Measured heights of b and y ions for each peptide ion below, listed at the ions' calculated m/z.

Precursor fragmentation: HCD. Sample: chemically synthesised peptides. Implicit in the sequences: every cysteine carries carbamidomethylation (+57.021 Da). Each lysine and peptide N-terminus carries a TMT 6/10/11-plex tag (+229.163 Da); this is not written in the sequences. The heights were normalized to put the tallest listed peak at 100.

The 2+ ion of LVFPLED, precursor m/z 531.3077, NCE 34
134.0448(8) [y_1], 263.0874(4) [y_2],
343.2543(9) [b_1], 442.3227(24) [b_2],
473.2242(4) [y_4], 589.3911(100) [b_3],
686.4438(5) [b_4], 799.5280(24) [b_5]

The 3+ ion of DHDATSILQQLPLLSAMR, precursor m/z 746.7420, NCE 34
175.1190(8) [y_1], 241.6317(2) [b_2^2+],
299.1451(5) [b_3^2+], 334.6637(11) [b_4^2+],
345.1971(3) [b_1], 385.1875(11) [b_5^2+],
394.2284(9) [y_7^2+], 428.7036(29) [b_6^2+],
464.2286(7) [y_4], 482.2561(4) [b_2],
485.2456(14) [b_7^2+], 541.7876(13) [b_8^2+],
577.3126(9) [y_5], 597.2830(9) [b_3],
605.8169(13) [b_9^2+], 668.3201(7) [b_4],
669.8462(12) [b_10^2+], 690.3967(8) [y_6],
726.3882(4) [b_11^2+], 769.3678(7) [b_5],
787.4495(100) [y_7], 856.3998(15) [b_6],
900.5335(21) [y_8], 969.4839(18) [b_7],
1028.5922(18) [y_9], 1082.5680(17) [b_8],
1156.6506(17) [y_10], 1210.6266(6) [b_9],
1269.7347(7) [y_11]

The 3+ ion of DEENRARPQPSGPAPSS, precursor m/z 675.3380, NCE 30
106.0499(5) [y_1], 193.0819(5) [y_2],
290.1347(76) [y_3], 345.1971(9) [b_1],
437.2168(7) [b_5^2+], 474.2397(5) [b_2],
550.7859(8) [b_7^2+], 603.2823(32) [b_3],
663.3416(13) [b_9^2+], 699.3308(8) [y_8],
711.3658(60) [y_14^2+], 711.8680(39) [b_10^2+],
775.8871(23) [y_15^2+], 783.8947(9) [b_12^2+],
832.4211(7) [b_13^2+], 840.4084(9) [y_16^2+],
867.9397(100) [b_14^2+]

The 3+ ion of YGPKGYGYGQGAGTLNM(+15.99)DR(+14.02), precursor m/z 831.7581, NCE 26
189.1346(100) [y_1], 304.1616(4) [y_2],
393.2336(35) [b_1], 450.2550(9) [b_2],
452.7865(13) [b_4^2+], 481.2972(4) [b_5^2+],
562.8289(36) [b_6^2+], 565.2399(6) [y_4],
575.2695(4) [y_11^2+], 591.3396(18) [b_7^2+],
672.8713(57) [b_8^2+], 678.3239(6) [y_5],
701.3820(33) [b_9^2+], 765.4113(86) [b_10^2+],
779.3716(6) [y_6], 793.9220(33) [b_11^2+],
829.4406(64) [b_12^2+], 836.3931(22) [y_7],
857.9513(18) [b_13^2+], 908.4752(18) [b_14^2+],
964.4517(21) [y_9], 965.0172(16) [b_15^2+],
1022.0386(8) [b_16^2+], 1022.5096(17) [y_17^2+],
1051.0204(31) [y_18^2+], 1149.5317(13) [y_11],
1153.0698(44) [b_18^2+]

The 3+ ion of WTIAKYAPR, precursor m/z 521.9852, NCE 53
175.1190(100) [y_1], 272.1717(62) [y_2],
343.2088(28) [y_3], 416.2495(65) [b_1],
467.7872(3) [y_6^2+], 506.2722(25) [y_4],
517.2972(94) [b_2], 524.3292(3) [y_7^2+],
529.8418(28) [b_5^2+], 630.3813(38) [b_3],
701.4184(28) [b_4], 934.5671(4) [y_6],
1148.6989(3) [y_8]

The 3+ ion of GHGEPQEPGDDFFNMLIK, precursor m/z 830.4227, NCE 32
376.2757(90) [y_1], 418.2166(20) [b_6^2+],
424.2506(10) [b_2], 482.7379(30) [b_7^2+],
489.3598(90) [y_2], 602.4438(60) [y_3],
610.3146(100) [b_4], 617.2885(10) [b_10^2+],
674.8020(40) [b_11^2+], 733.4844(40) [y_4],
748.3362(20) [b_12^2+], 763.3997(20) [y_11^2+],
821.8704(10) [b_13^2+], 835.4260(20) [b_6],
847.5273(40) [y_5], 878.8918(30) [b_14^2+],
944.4121(20) [b_15^2+], 964.4686(100) [b_7],
994.5957(30) [y_6], 1525.7922(20) [y_11]

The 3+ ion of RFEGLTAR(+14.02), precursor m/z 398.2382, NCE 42
189.1346(100) [y_1], 193.6393(26) [b_1^2+],
260.1717(31) [y_2], 267.1735(3) [b_2^2+],
331.6948(15) [b_3^2+], 360.2055(27) [b_4^2+],
361.2194(68) [y_3], 386.2713(4) [b_1],
416.7476(11) [b_5^2+], 467.2714(8) [b_6^2+],
474.3035(13) [y_4], 531.3250(37) [y_5],
660.3675(12) [y_6], 662.3823(3) [b_3],
719.4038(7) [b_4], 807.4359(15) [y_7],
832.4879(4) [b_5]

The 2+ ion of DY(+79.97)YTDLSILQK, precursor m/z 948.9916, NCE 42
345.1971(100) [b_1], 376.2757(84) [y_1],
504.3343(56) [y_2], 588.2268(42) [b_2],
617.4184(54) [y_3], 730.5024(14) [y_4],
751.2902(22) [b_3], 817.5345(22) [y_5],
852.3378(11) [b_4], 930.6185(16) [y_6],
967.3647(96) [b_5], 1045.6455(5) [y_7],
1080.4489(19) [b_6], 1146.6931(5) [y_8],
1167.4808(11) [b_7], 1280.5649(3) [b_8],
1309.7565(2) [y_9], 1393.6489(3) [b_9]

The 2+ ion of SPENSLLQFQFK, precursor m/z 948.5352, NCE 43
317.2022(100) [b_1], 376.2757(66) [y_1],
414.2550(3) [b_2], 523.3442(61) [y_2],
543.2976(32) [b_3], 651.4027(29) [y_3],
657.3405(31) [b_4], 744.3726(58) [b_5],
798.4711(30) [y_4], 857.4566(42) [b_6],
926.5297(15) [y_5], 970.5406(24) [b_7],
1039.6138(10) [y_6], 1098.5992(13) [b_8],
1152.6979(3) [y_7], 1239.7299(2) [y_8],
1245.6677(3) [b_9]

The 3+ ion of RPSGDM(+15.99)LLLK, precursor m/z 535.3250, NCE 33
245.1835(1) [y_2^2+], 301.7256(1) [y_3^2+],
314.1924(1) [b_4^2+], 371.7059(100) [b_5^2+],
376.2757(29) [y_1], 386.2713(2) [b_1],
445.2236(15) [b_6^2+], 489.3598(44) [y_2],
501.7656(15) [b_7^2+], 558.3077(17) [b_8^2+],
602.4438(16) [y_3], 609.8519(1) [y_9^2+],
614.8497(4) [b_9^2+], 715.5280(4) [y_4],
742.4045(2) [b_5], 862.5634(5) [y_5]

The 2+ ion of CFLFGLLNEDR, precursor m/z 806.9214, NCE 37
175.1190(100) [y_1], 290.1459(46) [y_2],
390.2009(65) [b_1], 419.1885(6) [y_3],
533.2314(8) [y_4], 537.2693(45) [b_2],
646.3155(8) [y_5], 650.3533(49) [b_3],
759.3995(4) [y_6], 797.4218(24) [b_4],
816.4210(24) [y_7], 854.4432(54) [b_5],
963.4894(25) [y_8], 967.5273(36) [b_6],
1076.5735(16) [y_9], 1080.6113(10) [b_7],
1194.6543(5) [b_8], 1223.6418(17) [y_10],
1323.6969(3) [b_9], 1438.7238(6) [b_10]

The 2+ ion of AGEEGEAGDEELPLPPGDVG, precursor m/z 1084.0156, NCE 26
444.2089(3) [y_5], 541.2617(100) [y_6],
616.3140(2) [b_4], 751.3985(9) [y_8],
802.3781(3) [b_6], 864.4825(2) [y_9],
873.4152(2) [b_7], 1045.4635(4) [b_9],
1174.5061(2) [b_10], 1303.5487(6) [b_11],
1416.6328(16) [b_12], 1513.6855(2) [b_13],
1626.7697(29) [b_14]

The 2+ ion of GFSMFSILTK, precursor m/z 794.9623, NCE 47
287.1917(100) [b_1], 376.2757(62) [y_1],
434.2601(65) [b_2], 477.3234(46) [y_2],
521.2921(95) [b_3], 590.4075(25) [y_3],
652.3326(62) [b_4], 703.4915(7) [y_4],
790.5236(9) [y_5], 799.4010(46) [b_5],
886.4330(48) [b_6], 937.5920(3) [y_6],
999.5171(10) [b_7], 1112.6012(3) [b_8]

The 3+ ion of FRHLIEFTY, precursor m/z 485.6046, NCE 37
182.0812(33) [y_1], 267.1735(1) [b_2^2+],
283.1288(5) [y_2], 335.7030(9) [b_3^2+],
392.2450(20) [b_4^2+], 448.7870(21) [b_5^2+],
513.3083(100) [b_6^2+], 533.3397(5) [b_2],
586.8425(19) [b_7^2+], 637.3664(2) [b_8^2+],
670.3986(3) [b_3], 783.4827(5) [b_4],
896.5668(2) [b_5], 1025.6094(12) [b_6]